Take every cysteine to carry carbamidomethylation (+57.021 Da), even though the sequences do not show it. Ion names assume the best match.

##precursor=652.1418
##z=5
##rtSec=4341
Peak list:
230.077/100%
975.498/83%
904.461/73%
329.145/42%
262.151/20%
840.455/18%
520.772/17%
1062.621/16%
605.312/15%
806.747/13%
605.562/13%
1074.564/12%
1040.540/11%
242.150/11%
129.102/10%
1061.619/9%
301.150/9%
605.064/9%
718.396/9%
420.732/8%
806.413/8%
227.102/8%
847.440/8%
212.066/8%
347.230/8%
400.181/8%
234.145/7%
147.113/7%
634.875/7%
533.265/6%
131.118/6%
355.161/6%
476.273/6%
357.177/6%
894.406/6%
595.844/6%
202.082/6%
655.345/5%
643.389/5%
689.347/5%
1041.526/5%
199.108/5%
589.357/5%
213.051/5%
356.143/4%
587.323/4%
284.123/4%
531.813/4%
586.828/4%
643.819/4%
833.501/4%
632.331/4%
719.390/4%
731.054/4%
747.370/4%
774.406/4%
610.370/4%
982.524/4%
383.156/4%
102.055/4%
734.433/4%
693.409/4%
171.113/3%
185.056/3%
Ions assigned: 102.055 imm(E), 262.151 y2, 420.732 b7(2+), 520.772 y10(2+), 533.265 y5, 610.370 b5, 632.331 y6, 693.409 b6-18, 731.054 y20(3+), 747.370 y7, 806.413 y22(3+), 806.747 y22(3+) 13C, 840.455 b7, 1040.540 y10
Matches: {"KRPEVTEPEEVASEEKLHKPPVDVGVDSR": 0.90}
Molecular formula: C140H230N40O49 | Calculated monoisotopic mass: 3255.6735 Da | Matched intensity: 17% | Bonds covered: 8 of 28 | From protein: Monocarboxylate transporter 4 (Slc16a3, P57787) | Protein positions: 418-446 | Precursor neutral mass: 3255.673 Da | Stretches of unproven order: K1-V5, T6-E7, P8-E9, E10-K19, P20-V22, G25-D27, S28-R29
Apparently also in the isolation window: DNVAGEELELSK [z=2] - 147.113 y1, 230.077 b2, 234.145 y2, 329.145 b3, 347.230 y3, 400.181 b4, 476.273 y4, 589.357 y5, 718.396 y6, 847.440 y7, 904.461 y8, 975.498 y9, 1074.564 y10

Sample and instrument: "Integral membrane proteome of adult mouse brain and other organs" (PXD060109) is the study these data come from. organism=Mus musculus. Protein cleavage by trypsin.